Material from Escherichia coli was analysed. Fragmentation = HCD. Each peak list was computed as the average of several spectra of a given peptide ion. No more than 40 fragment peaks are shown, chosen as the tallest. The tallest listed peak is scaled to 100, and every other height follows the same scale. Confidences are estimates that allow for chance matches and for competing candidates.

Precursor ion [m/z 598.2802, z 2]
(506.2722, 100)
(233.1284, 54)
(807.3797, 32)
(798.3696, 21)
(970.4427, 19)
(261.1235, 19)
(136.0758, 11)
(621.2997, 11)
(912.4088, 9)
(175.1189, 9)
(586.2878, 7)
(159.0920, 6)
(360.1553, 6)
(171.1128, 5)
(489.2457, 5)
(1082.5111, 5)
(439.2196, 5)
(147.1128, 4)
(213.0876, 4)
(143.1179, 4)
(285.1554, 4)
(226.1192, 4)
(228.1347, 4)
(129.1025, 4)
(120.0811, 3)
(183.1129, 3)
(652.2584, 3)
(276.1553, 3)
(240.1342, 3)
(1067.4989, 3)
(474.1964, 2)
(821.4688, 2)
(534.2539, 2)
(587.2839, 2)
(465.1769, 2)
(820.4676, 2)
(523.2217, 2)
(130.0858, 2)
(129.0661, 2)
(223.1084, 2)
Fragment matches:
506.2722	y(4)
233.1284	int PY-CO
807.3797	y(6)
970.4427	y(7)
261.1235	int PY
136.0758	immonium Y
621.2997	y(5)
175.1189	y(1)
159.0920	immonium W
489.2457	y(4)-NH3
213.0876	int DP
226.1192	b(3)
1067.4989	y(8)
534.2539	y(8)++
465.1769	int YWD
129.0661	b(2)
Interpretation: GAPYWDPYAR (0.99)
Modifications: none
Molecular formula: C57H74N14O15
Theoretical neutral mass: 1194.5458 Da
From protein: Glycerol kinase (glpK, P0A6F3)
Protein positions: 353-362
Residues whose order the peaks leave open: G1-A2, P7-A9